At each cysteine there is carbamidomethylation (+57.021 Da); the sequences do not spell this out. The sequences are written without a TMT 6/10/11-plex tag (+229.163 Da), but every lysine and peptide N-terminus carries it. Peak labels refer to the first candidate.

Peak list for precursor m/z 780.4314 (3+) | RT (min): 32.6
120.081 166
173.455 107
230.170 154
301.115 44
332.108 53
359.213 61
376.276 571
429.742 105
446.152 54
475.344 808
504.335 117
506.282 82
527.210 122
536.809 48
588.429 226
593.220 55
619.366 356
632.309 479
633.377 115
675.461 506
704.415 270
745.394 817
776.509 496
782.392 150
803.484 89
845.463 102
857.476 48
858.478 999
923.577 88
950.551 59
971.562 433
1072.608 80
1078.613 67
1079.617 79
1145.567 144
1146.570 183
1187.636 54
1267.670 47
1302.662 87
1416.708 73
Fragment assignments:
- 376.276: y1
- 475.344: y2
- 588.429: y3
- 675.461: y4
- 776.509: y5
- 923.577: y6
- 1267.670: y9
- 359.213: b1
- 632.309: b4
- 745.394: b5
- 858.478: b6
- 971.562: b7
- 1072.608: b8
- 1187.636: b9
- 1302.662: b10
- 1416.708: b11
- 332.108: int(TDD)
- 446.152: int(TDDN)
- 120.081: immonium F
- 230.170: whole tag
Sequence: EASDIILTDDNFTSIVK
Probability: 99%
Chemical formula: C98[13C]8H173N21[15N]2O35 | Precursor mass error: +2.1 ppm | Share of listed intensity explained: 73% | Cleavages seen: 14 of 16 | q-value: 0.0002 | Observed mass: 2338.272 Da | Order taken from the database: A2-D4

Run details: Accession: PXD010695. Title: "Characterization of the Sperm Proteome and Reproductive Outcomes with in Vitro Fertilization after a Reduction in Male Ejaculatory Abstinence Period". Sample species: Homo sapiens. Recorded for this sample: material: sperm from semen; clinical group: normal. The digestion used trypsin. Instrument and fragmentation method: Orbitrap Fusion, HCD.